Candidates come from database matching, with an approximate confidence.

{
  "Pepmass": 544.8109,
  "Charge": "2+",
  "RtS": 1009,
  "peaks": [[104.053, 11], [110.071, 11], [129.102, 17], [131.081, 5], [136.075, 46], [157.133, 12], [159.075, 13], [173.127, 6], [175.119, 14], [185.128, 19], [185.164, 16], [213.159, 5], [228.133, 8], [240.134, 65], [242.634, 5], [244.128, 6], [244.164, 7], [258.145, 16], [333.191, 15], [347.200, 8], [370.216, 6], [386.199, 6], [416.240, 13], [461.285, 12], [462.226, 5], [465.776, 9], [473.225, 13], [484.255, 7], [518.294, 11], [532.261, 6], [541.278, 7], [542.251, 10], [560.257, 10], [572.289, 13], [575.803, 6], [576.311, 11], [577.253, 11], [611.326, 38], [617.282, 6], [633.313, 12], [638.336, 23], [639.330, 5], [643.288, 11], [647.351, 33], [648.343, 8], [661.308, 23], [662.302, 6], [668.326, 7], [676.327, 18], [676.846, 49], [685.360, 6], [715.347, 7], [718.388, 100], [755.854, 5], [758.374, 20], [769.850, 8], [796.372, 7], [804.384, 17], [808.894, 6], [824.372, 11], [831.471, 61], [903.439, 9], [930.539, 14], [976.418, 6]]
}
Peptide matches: {"GTVIAADKWK": "99%"}
PTMs: none; Calculated monoisotopic mass: 1087.6026 Da; Error: +4.3 ppm; Bonds covered: 7 of 9; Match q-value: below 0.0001; Organism: Akkermansia muciniphila; Precursor neutral mass: 1087.607 Da
What each peak is: 129.102 -> y_1-H2O+ | 131.081 -> a_2+ | 159.075 -> b_2+ | 240.134 -> b_3-H2O+ | 258.145 -> b_3+ | 333.191 -> y_2+ | 416.240 -> y_7++ | 461.285 -> y_3+ | 465.776 -> y_8++ | 576.311 -> y_4+ | 647.351 -> y_5+ | 718.388 -> y_6+ | 831.471 -> y_7+ | 930.539 -> y_8+
Looks chimeric with: RGGVCSTYMADRLQPGHTAR, charge 4, m/z 544.77; its peaks: 175.119 -> y_1+ | 370.216 -> b_4+ | 473.225 -> b_5+ | 560.257 -> b_6+ | 638.336 -> y_6+ | 661.308 -> b_7+ | 824.372 -> b_8+

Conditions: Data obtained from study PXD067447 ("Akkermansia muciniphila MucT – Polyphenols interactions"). Organism of origin: Akkermansia muciniphila ATCC BAA-835. Conditions of this sample: strain: MucT (ATCC BAA-835); material: cells; medium: basal medium; treatment: vehicle control; time: 21 h. Proteins were digested with trypsin. Acquisition details: instrument Orbitrap Exploris 480, fragmentation HCD.